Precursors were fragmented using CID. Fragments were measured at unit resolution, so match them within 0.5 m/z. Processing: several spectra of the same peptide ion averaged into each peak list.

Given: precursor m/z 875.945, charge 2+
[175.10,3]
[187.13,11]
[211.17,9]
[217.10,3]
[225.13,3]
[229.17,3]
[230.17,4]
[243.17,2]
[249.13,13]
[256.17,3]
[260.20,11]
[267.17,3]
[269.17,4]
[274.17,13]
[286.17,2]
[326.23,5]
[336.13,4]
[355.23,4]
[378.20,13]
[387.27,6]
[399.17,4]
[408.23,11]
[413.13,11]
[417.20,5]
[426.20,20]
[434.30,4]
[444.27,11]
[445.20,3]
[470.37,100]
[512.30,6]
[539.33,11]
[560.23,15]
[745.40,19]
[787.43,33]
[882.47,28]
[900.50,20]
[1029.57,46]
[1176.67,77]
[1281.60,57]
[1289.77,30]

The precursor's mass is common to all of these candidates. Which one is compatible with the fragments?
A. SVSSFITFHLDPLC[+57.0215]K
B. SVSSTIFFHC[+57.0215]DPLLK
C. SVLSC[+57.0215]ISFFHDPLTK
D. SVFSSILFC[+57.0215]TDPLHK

B. For the b and y ions, the match counts are 6 for A, 10 for B, 2 for C and 1 for D.

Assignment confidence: 0.99
Peaks accounted for: 260.20 (y2 +LK); 470.37 (y4 +PL); 745.40 (y6 +C[+57.0215]D); 882.47 (y7 +H); 1029.57 (y8 +F); 1176.67 (y9 +F); 1289.77 (y10 +I); 187.13 (b2 +SV); 274.17 (b3 +S); 1281.60 (b11); 243.17 (y2-NH3); 355.23 (y3-H2O); 256.17 (b3-H2O); 444.27 (b5-H2O); 434.30 (a5)